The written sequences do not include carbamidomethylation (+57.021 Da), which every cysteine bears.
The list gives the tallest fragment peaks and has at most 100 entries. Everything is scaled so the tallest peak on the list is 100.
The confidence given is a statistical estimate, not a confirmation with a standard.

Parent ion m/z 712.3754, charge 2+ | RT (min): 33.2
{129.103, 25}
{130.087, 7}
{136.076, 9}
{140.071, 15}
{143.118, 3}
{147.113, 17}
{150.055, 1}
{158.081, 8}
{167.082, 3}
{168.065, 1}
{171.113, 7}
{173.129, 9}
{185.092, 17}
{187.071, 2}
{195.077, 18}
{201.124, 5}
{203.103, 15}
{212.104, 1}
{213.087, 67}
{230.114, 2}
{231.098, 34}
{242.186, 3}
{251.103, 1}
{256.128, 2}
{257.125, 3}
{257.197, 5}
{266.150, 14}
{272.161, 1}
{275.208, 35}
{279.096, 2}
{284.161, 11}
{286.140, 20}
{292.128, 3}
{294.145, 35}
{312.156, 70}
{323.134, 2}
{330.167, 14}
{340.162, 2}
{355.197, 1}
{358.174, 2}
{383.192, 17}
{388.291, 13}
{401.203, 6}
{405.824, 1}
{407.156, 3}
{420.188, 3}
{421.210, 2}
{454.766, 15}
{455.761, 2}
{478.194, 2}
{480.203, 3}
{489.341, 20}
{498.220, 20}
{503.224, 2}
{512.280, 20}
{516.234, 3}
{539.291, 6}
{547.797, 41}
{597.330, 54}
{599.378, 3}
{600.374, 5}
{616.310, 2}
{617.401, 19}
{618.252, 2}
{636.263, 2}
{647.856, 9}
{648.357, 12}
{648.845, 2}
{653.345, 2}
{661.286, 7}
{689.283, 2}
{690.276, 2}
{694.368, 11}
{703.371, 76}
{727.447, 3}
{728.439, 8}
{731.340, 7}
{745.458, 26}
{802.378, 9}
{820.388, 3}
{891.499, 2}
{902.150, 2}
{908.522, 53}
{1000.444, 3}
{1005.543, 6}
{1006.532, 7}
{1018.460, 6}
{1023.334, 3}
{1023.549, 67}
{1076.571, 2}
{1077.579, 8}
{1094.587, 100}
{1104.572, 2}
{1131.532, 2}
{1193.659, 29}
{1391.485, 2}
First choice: ETVADYQQTIKK (99%)
PTMs: none
Explained intensity: 83%
Cleavages seen: 11 of 11
Source protein: Dynactin subunit 1 (DCTN1, Q14203)
Precursor neutral mass: 1422.736 Da
Annotated peaks:
- y1-H2O, 129.10
- y1-NH3, 130.09
- immonium Y, 136.08
- internal VA-CO, 143.12
- y1, 147.11
- internal VA, 171.11
- internal TV-CO, 173.13
- internal AD, 187.07
- internal TV, 201.12
- a2, 203.10
- internal QT-H2O, 212.10
- b2-H2O, 213.09
- internal QT, 230.11
- b2, 231.10
- internal IK, 242.19
- internal DY-CO, 251.10
- internal QQ, 257.13
- y2-H2O, 257.20
- internal TVA, 272.16
- y2, 275.21
- internal DY, 279.10
- internal VAD, 286.14
- internal YQ, 292.13
- b3-H2O, 312.16
- b3, 330.17
- internal QQT-H2O, 340.16
- internal QQT, 358.17
- b4-H2O, 383.19
- y3, 388.29
- b4, 401.20
- internal DYQ, 407.16
- internal YQQ, 420.19
- y7++, 454.77
- internal ADYQ, 478.19
- y4, 489.34
- b5-H2O, 498.22
- y8++, 512.28
- b5, 516.23
- y9++, 547.80
- y10++, 597.33
- y5-NH3, 600.37
- y5, 617.40
- y11++, 647.86
- y11++ isotope, 648.36
- b6-H2O, 661.29
- precursor-H2O++, 703.37
- y6-H2O, 727.45
- y6-NH3, 728.44
- y6, 745.46
- y7-NH3, 891.50
- y7, 908.52
- y8-H2O, 1005.54
- y8-NH3, 1006.53
- y8, 1023.55
- y9-H2O, 1076.57
- y9, 1094.59
- b10-H2O, 1131.53
- y10, 1193.66

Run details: Biological source: Homo sapiens. Ions fragmented via HCD.